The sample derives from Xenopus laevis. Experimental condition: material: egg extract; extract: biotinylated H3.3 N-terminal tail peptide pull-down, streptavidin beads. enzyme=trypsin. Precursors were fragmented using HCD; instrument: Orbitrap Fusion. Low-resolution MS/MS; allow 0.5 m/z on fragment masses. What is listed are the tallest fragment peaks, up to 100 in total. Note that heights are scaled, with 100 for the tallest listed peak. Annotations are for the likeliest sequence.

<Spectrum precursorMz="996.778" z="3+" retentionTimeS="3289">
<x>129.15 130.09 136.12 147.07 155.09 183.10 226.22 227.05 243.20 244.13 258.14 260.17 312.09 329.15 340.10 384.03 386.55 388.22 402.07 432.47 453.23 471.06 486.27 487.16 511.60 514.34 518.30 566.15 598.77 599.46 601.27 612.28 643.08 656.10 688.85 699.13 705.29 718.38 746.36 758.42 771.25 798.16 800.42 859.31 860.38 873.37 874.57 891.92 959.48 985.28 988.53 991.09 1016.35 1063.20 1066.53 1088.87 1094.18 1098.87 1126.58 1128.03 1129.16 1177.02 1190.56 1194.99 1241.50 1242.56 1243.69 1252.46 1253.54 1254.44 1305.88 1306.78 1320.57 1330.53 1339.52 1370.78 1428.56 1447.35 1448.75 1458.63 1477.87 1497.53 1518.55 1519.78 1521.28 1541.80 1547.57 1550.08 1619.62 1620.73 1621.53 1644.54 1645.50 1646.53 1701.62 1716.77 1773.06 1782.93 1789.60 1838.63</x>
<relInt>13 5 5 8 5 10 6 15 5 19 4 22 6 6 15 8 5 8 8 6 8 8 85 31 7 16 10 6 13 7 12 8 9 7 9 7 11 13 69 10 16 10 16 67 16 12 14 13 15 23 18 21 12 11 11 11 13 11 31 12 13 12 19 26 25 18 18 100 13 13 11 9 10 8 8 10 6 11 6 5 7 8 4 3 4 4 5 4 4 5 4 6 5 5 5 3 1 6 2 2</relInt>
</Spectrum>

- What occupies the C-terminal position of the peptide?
  Lysine (K).

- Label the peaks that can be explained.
  147.07 is y1+; 260.17 is y2+; 486.27 is y4+; 1190.56 is y10+; 1619.62 is y15+; 874.57 is y16++; 988.53 is y18++; 514.34 is b4+; 859.31 is b7+; 1126.58 is b10+; 1241.50 is b11+; 1541.80 is b14+; 771.25 is b14++; 1016.35 is b19++; 758.42 is b21+++; 1252.46 is b23++; 129.15 is y1-H2O+; 243.20 is y2-NH3+; 1128.03 is b21-H2O++; 601.27 is y5+ or b5+; 1194.99 is y22++ or b22++; 991.09 is precursor-H2O+++; 487.16 is y4+ iso1; 860.38 is b7+ iso1; 1242.56 is b11+ iso1

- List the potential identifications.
  #1 [Acetyl]-SERVSEEPGLDKGDGAEECELDDPELK | 99%

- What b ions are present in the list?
  b4, b7, b10, b11, b14, b19, b21 and b23.